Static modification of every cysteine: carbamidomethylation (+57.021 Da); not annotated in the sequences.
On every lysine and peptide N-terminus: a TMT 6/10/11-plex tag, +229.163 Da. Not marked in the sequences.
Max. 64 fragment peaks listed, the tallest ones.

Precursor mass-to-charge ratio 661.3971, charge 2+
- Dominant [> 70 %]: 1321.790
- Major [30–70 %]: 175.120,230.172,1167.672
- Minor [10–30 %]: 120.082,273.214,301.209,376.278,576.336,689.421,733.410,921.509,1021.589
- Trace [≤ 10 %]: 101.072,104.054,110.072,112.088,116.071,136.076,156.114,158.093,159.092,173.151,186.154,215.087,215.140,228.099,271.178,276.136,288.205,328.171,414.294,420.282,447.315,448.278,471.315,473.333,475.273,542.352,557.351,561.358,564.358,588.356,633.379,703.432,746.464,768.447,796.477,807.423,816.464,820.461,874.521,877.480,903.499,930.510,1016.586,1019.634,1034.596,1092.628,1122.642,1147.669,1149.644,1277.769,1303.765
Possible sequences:
- AFQLMTLLR 99%
PTMs: only the fixed ones
Molecular formula: C58[13C]4H105N14[15N]O14S
Monoisotopic mass: 1320.7791 Da
Intensity explained: 61%
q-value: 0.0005
Source protein: DNA topoisomerase (topB, Q0K5G1)
Order not fixed by the main ion series: none
Labelled peaks: Q immonium (101.072) | M immonium (104.054) | R-NH3 immonium (112.088) | F immonium (120.082) | y1-NH3 (158.093) | y1 (175.120) | tag ion (230.172) | y2-NH3 (271.178) | a1 (273.214) | y2 (288.205) | b1 (301.209) | a2 (420.282) | b2 (448.278) | b3 (576.336) | y5 (633.379) | b4 (689.421) | y6 (746.464) | b5 (820.461) | y7 (874.521) | b6-H2O (903.499) | b6 (921.509) | b7-H2O (1016.586) | y8 (1021.589) | b7 (1034.596) | b8 (1147.669) | precursor (1321.790)

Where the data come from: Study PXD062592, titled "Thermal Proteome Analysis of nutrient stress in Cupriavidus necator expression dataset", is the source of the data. The sample was prepared from Cupriavidus necator H16. The sample: strain: H16; material: cells. Peptides were generated by digestion with trypsin. Mass spectrometer used: Q Exactive. Multiply charged fragments may be listed at their singly charged m/z, since the data were charge-deconvoluted.